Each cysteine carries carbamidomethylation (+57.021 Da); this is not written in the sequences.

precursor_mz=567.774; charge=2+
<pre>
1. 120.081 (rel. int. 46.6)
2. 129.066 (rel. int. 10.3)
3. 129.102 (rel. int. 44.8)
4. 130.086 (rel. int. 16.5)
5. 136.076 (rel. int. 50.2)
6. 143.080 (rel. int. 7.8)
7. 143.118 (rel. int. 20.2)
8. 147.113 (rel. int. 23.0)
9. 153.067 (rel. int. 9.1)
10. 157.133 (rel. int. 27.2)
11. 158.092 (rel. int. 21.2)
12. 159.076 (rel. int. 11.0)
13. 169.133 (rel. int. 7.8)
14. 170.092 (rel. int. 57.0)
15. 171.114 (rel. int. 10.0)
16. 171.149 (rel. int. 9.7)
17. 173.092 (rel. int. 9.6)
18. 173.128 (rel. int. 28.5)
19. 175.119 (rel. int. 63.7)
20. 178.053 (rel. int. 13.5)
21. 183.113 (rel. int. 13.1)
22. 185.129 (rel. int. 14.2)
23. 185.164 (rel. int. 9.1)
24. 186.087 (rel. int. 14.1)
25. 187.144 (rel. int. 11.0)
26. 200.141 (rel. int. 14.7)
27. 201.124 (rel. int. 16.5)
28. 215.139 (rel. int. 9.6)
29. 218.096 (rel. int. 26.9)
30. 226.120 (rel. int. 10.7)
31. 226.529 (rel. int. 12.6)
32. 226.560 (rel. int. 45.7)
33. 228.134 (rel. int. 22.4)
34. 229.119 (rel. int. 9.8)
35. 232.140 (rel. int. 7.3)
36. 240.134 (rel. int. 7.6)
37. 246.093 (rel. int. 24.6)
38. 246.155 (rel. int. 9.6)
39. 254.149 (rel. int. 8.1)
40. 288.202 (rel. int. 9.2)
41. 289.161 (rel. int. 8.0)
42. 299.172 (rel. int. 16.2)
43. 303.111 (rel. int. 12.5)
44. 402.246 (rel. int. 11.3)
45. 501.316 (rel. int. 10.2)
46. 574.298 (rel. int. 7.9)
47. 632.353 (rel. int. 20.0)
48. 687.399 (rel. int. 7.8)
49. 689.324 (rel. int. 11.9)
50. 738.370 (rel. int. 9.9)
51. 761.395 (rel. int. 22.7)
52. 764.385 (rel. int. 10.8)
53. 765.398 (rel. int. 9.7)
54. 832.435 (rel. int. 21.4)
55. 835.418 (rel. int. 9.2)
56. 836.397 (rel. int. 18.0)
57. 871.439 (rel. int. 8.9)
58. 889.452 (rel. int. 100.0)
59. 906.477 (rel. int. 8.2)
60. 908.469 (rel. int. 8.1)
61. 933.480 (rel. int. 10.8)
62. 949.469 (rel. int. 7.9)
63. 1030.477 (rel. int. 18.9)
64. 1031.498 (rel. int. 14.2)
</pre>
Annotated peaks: 175.119 is y1+, 289.161 is y2+, 402.246 is y3+, 501.316 is y4+, 632.353 is y5+, 761.395 is y6+, 832.435 is y7+, 889.452 is y8+, 246.093 is b2+, 303.111 is b3+, 158.092 is y1-NH3+, 871.439 is y8-H2O+, 218.096 is a2+
Proposed peptide: NMGAEMVINR
Confidence: 0.99
Other contenders: none found
PTMs: none
Molecular formula: C45H79N15O15S2
Share of listed intensity explained: 30%
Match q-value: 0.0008
Neutral mass: 1133.533 Da
Order taken from the database: N1-M2

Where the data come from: Sample conditions: material: tomb wall material. Peptides were produced with trypsin as the protease. Instrument | Orbitrap Exploris 480.